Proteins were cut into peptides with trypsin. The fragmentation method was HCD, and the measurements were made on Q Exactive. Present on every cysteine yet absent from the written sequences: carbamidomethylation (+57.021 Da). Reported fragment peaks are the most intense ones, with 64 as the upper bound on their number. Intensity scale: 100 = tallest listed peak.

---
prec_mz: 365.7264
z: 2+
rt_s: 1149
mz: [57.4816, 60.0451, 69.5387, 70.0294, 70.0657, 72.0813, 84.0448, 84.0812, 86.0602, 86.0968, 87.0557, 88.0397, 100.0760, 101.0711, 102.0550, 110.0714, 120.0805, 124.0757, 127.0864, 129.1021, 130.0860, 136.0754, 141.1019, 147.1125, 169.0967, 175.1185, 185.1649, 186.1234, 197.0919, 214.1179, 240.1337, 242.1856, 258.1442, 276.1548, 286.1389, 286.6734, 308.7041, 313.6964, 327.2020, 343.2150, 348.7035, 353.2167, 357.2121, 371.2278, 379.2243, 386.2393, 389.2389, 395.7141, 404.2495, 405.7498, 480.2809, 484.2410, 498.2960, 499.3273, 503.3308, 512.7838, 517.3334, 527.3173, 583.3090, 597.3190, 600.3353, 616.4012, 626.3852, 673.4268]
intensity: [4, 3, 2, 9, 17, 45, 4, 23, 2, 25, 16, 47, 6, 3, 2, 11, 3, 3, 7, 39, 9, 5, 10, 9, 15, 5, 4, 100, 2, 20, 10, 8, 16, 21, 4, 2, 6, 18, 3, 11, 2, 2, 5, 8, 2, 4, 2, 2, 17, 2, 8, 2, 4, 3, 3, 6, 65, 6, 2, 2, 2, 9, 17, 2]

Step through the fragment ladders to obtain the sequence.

Neutral mass 729.438 Da (precursor m/z 365.7264, 2+).

Take water plus a proton (19.018) as the start and read the y series from the C-terminus:
y1 147.1125: +128.0947 = K
y2 276.1548: +129.0423 = E
y3 404.2495: +128.0947 = K
y4 517.3334: +113.0839 = L/I
y5 616.4012: +99.0678 = V
y6 673.4268: +57.0256 = G
Subtract the last y ion from the whole peptide (MH+): 57.02 = G

b ladder from the N-terminus, baseline proton = 1.007:
b(n) 214.1179: +213.1106 = a gap consistent with G + R, or N + V
b(n) 327.2020: +113.0841 = L/I
Subtract the last b ion from the whole peptide (MH+, less water): 385.23 = an unassigned stretch

So the match is GGVIKEK, and its mass works out to 729.438 Da. The steps do not tell L from I, so the letters chosen there are not shown by the ladders.

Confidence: 99%
Ion assignments:
| m/z | ion |
|---|---|
| 186.1234 | a(3) |
| 517.3334 | y(4) |
| 72.0813 | immonium V |
| 129.1021 | y(1)-H2O |
| 86.0968 | immonium L/I |
| 84.0812 | immonium K-NH3 |
| 276.1548 | y(2) |
| 214.1179 | b(3) |
| 404.2495 | y(3) |
| 258.1442 | y(2)-H2O |
| 87.0557 | a(2) |
| 616.4012 | y(5) |
| 147.1125 | y(1) |
| 130.0860 | y(1)-NH3 |
| 242.1856 | internal IK |
| 371.2278 | internal IKE |
| 308.7041 | y(5)++ |
| 357.2121 | precursor-NH3++ |
| 386.2393 | y(3)-H2O |
| 84.0448 | immonium E-H2O |
| 499.3273 | y(4)-H2O |
| 327.2020 | b(4) |
| 673.4268 | y(6) |
| 102.0550 | immonium E |
| 353.2167 | internal IKE-H2O |